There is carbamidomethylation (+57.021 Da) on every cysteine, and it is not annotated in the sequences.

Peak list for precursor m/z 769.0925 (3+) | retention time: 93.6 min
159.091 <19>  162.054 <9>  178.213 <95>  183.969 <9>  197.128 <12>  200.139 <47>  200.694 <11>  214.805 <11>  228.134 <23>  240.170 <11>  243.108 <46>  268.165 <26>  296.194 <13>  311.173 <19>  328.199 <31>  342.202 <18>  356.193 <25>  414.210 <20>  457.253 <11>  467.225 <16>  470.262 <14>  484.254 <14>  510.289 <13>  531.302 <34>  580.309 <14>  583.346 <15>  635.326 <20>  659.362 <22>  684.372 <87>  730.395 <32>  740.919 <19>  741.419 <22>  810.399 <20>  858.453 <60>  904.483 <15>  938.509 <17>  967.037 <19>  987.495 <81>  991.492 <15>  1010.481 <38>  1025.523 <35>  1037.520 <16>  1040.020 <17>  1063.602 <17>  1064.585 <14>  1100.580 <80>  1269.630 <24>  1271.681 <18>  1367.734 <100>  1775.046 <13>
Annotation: 200.139 is int NI-CO, 228.134 is int NI, 243.108 is b3, 268.165 is int LPG, 328.199 is a4, 342.202 is int LLD, 356.193 is b4, 457.253 is y3-NH3, 467.225 is b5-NH3, 470.262 is int QLLD, 484.254 is b5, 510.289 is int PGIIE, 531.302 is y4, 580.309 is b6-NH3, 659.362 is y5, 684.372 is y13++, 730.395 is y6, 740.919 is y14++, 741.419 is y14++ M+1, 858.453 is y8, 967.037 is y18-NH3++, 987.495 is y9, 1100.580 is y10, 1367.734 is y13
Top candidate: GANIQLLDLPGIIEGAAQGK(+114.04)GR (0.99)
Modifications: a diglycine remnant of ubiquitin on K20
Formula: C99H169N31O32
Calculated mass: 2304.2550 Da
Mass error: +0.3 ppm
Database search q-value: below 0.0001
Protein: Developmentally-regulated GTP-binding protein 2 (DRG2, P55039)
Location: 108-129
Protein's organism: Homo sapiens

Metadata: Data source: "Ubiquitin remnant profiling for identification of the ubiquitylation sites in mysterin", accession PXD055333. Sample species: Homo sapiens. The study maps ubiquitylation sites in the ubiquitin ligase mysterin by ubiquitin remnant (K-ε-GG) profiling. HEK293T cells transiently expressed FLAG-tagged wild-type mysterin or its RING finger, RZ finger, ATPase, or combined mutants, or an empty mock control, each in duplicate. Recorded for this sample: strain: HEK293T; material: cells; genotype: mysterin RING finger and ATPase mutant (H4014N/K2426A/K2775A) overexpression; extract: K-ε-GG ubiquitin remnant peptide enrichment. The digest was prepared with trypsin. The peptide ions were fragmented by HCD; the mass spectrometer was Orbitrap Fusion Lumos.